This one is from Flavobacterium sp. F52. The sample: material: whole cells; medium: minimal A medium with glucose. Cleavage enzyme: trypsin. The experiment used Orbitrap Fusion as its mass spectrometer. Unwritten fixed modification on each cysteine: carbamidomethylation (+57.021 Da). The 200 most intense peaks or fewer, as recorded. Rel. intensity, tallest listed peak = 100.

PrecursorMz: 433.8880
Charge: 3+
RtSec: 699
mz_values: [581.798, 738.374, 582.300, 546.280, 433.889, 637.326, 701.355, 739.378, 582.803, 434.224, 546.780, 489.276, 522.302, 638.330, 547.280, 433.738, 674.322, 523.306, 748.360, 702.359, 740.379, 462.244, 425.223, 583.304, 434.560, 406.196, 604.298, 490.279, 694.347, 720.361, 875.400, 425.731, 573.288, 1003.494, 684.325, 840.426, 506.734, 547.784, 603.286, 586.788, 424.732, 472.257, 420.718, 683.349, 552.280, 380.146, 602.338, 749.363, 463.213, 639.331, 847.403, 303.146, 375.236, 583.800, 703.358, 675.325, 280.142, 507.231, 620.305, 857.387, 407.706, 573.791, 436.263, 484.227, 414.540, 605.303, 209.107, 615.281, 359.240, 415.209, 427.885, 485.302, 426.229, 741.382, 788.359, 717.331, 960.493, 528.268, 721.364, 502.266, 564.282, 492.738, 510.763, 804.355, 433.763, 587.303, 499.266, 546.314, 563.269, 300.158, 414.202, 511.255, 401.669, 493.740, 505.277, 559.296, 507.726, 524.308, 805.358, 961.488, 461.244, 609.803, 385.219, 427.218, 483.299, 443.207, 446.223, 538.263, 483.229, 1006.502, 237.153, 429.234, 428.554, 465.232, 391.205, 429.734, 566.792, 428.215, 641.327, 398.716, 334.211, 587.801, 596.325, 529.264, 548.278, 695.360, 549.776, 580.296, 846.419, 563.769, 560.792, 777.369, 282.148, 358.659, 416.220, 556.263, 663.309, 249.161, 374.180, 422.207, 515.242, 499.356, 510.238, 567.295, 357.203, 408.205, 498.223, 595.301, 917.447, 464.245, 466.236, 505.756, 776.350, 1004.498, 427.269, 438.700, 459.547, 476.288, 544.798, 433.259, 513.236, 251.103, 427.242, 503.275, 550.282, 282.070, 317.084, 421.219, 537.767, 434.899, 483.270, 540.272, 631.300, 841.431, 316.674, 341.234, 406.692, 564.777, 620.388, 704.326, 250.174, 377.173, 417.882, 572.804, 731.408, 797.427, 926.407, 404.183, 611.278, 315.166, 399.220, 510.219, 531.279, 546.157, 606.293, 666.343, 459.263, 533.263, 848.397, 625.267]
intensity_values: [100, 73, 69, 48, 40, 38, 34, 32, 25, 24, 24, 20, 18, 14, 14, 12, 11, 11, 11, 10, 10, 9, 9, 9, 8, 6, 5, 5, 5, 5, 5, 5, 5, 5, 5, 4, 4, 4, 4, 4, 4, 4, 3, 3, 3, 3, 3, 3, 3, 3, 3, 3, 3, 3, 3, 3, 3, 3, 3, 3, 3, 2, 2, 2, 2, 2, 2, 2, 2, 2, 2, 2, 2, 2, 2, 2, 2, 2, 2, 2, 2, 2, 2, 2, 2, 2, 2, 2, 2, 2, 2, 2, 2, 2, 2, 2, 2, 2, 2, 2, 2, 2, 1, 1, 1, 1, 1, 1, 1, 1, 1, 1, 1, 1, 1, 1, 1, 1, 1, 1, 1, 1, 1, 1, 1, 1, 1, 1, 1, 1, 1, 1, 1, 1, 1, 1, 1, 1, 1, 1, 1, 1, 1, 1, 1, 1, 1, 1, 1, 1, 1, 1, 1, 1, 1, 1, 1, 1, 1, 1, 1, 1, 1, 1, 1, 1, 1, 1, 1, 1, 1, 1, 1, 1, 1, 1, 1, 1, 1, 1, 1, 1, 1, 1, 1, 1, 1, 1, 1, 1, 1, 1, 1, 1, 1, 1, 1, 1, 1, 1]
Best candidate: HAAYRPDNSIR
How sure: 99%
Calculated mass: 1298.6480 Da
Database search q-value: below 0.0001
Order not fixed by the main ion series: none
Fragment matches:
| m/z | ion |
|---|---|
| 209.107 | b2 |
| 280.142 | b3 |
| 300.158 | b5^2+ |
| 315.166 | internal NSI |
| 375.236 | y3 |
| 391.205 | internal AYR |
| 406.196 | b7^2+ |
| 415.209 | a4 |
| 420.718 | y7-NH3^2+ |
| 421.219 | y7-NH3^2+ M+1 |
| 427.885 | p-H2O^3+ |
| 429.234 | y7^2+ |
| 429.734 | y7^2+ M+1 |
| 433.889 | p^3+ |
| 434.224 | p^3+ M+1 |
| 434.560 | p^3+ M+2 |
| 434.899 | p^3+ M+3 |
| 443.207 | b4 |
| 462.244 | internal AAYR |
| 463.213 | b8^2+ |
| 472.257 | y4-NH3 |
| 483.229 | internal RPDN |
| 489.276 | y4 |
| 490.279 | y4 M+1 |
| 498.223 | b9-NH3^2+ |
| 506.734 | b9^2+ |
| 507.231 | b9^2+ M+1 |
| 510.763 | y8^2+ |
| 537.767 | y9-NH3^2+ |
| 546.280 | y9^2+ |
| 546.780 | y9^2+ M+1 |
| 547.280 | y9^2+ M+2 |
| 547.784 | y9^2+ M+3 |
| 563.269 | b10^2+ |
| 563.769 | b10^2+ M+1 |
| 572.804 | y10-H2O^2+ |
| 573.288 | y10-NH3^2+ |
| 573.791 | y10-NH3^2+ M+1 |
| 581.798 | y10^2+ |
| 582.300 | y10^2+ M+1 |
| 582.803 | y10^2+ M+2 |
| 583.304 | y10^2+ M+3 |
| 604.298 | y5 |
| 605.303 | y5 M+1 |
| 683.349 | y6-H2O |
| 684.325 | y6-NH3 |
| 701.355 | y6 |
| 702.359 | y6 M+1 |
| 703.358 | y6 M+2 |
| 840.426 | y7-NH3 |
| 841.431 | y7-NH3 M+1 |
| 1003.494 | y8-NH3 |
| 1004.498 | y8-NH3 M+1 |